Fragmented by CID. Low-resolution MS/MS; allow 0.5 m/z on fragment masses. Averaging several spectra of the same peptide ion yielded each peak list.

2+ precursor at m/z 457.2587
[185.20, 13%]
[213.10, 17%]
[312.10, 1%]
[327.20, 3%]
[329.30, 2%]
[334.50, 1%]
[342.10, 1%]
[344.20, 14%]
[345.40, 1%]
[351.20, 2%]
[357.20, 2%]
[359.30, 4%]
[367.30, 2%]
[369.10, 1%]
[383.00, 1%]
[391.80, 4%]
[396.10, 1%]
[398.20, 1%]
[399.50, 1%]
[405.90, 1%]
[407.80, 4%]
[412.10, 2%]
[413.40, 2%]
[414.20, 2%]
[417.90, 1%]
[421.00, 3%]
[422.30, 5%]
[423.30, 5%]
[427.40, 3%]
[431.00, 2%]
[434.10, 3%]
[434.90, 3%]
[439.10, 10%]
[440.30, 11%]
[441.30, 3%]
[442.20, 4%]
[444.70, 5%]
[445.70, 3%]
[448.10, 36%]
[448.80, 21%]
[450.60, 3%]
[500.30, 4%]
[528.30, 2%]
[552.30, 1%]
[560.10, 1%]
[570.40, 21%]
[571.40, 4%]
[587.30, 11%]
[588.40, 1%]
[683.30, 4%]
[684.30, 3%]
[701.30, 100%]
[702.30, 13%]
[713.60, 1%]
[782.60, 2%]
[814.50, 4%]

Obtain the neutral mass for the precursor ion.
Result 912.503 Da; calc: (m/z − 1.00728) × 2.

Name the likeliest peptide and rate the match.
VLNSRPDL
P(correct): 0.99

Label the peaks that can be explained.
y(3) at 344.20, y(4) at 500.30, y(5) at 587.30, y(6) at 701.30, y(6)++ at 351.20, y(7) at 814.50, y(7)++ at 407.80, b(2) at 213.10, b(3) at 327.20, b(4) at 414.20, b(5) at 570.40, y(6)-H2O at 683.30, a(2) at 185.20, prec-H2O++ at 448.10, b(5) isotope at 571.40, y(5) isotope at 588.40, y(6) isotope at 702.30

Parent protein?
Actin-related protein 2/3 complex subunit 5 (arc5, Q10316), residues 145 to 152.

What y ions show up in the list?
y3, y4, y5, y6 and y7.

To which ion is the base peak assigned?
m/z 701.30 represents y(6), namely the last 6 residues (NSRPDL), charge 1+.

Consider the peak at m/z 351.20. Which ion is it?
m/z 351.20 is y(6)++: the last 6 residues (NSRPDL), charge 2+.